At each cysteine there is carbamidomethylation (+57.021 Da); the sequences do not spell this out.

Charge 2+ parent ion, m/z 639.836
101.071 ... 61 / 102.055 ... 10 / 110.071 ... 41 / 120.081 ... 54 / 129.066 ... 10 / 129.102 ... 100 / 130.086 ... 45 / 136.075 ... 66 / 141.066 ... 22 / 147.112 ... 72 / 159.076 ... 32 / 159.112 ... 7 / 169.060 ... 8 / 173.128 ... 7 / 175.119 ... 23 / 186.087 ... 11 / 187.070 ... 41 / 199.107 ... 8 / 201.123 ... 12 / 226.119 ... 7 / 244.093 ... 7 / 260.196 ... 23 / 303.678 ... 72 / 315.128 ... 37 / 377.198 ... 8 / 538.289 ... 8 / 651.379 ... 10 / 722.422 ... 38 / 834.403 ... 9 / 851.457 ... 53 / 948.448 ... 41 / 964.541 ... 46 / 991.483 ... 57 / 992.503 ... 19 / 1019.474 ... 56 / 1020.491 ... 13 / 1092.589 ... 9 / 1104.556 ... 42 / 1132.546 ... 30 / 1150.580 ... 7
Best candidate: not identified

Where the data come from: The sample analysed here came from Streptococcus mutans serotype C. The sample: material: cytoplasmic membrane; medium: Terleckyj defined medium; genotype: wild type. Proteins were subjected to digestion with trypsin. Tandem mass spectra were obtained on Q Exactive HF.